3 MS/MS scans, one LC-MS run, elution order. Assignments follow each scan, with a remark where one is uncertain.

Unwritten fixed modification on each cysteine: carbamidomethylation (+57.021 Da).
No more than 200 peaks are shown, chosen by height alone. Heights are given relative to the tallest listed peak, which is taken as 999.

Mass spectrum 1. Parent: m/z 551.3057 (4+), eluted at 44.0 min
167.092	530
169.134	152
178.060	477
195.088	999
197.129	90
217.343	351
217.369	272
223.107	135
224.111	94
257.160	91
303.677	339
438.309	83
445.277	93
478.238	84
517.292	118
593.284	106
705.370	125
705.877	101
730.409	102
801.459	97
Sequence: GHPVKLEHIDKFADGIAVQK
Reliability: 60%
Peak labels: 167.092 is a2, 169.134 is int PV-CO, 195.088 is b2, 197.129 is int PV, 257.160 is y2-H2O, 438.309 is int PVKL, 445.277 is y4, 730.409 is y7, 801.459 is y8

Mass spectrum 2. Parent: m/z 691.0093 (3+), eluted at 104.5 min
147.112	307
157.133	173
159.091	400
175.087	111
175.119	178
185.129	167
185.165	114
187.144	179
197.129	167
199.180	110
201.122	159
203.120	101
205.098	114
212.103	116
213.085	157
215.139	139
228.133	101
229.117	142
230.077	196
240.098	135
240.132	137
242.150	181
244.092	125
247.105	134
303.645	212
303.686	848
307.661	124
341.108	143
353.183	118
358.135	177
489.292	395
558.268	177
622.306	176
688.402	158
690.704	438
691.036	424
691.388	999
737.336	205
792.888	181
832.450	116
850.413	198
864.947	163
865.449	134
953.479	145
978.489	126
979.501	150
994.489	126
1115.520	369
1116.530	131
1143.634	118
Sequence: DNQLQMILHQLDSASTEK
Reliability: 90%
Modifications: none; Molecular formula: C86H143N25O32S; Intensity explained: 20%; Taxon: Streptococcus mutans; Residues whose order the peaks leave open: D1-N2, L4-L8, H9-Q10, S13-E17
Peak labels: 147.112 is y1, 230.077 is b2, 341.108 is b3-NH3, 358.135 is b3, 558.268 is y10++, 622.306 is y6, 737.336 is y7, 850.413 is y8, 1115.520 is y10, 1116.530 is y10 M+1

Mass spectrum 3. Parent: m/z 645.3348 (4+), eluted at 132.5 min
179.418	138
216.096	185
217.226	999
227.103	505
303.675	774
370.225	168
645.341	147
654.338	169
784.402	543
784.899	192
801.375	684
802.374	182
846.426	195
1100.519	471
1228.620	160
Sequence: ASFYTIASGLPELKDAISQYFEK
Reliability: 60%
Peak labels: 216.096 is int ASG, 784.402 is y13++, 784.899 is y13++ M+1, 801.375 is y6, 802.374 is y6 M+1, 1100.519 is y9, 1228.620 is y10

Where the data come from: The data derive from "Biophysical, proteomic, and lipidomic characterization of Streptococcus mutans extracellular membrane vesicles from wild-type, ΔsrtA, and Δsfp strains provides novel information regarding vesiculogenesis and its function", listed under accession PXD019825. Organism(s): Streptococcus mutans serotype C. Streptococcus mutans wild type and deletion mutants of sortase A and the 4'-phosphopantetheinyl transferase Sfp were compared. These runs are the proteomes of cytoplasmic membrane preparations from each strain. The design tests how the gene deletions change the membrane proteome. Conditions of this sample: material: cytoplasmic membrane; medium: Terleckyj defined medium; genotype: wild type. The proteins underwent trypsin digestion. The instrument was Q Exactive HF.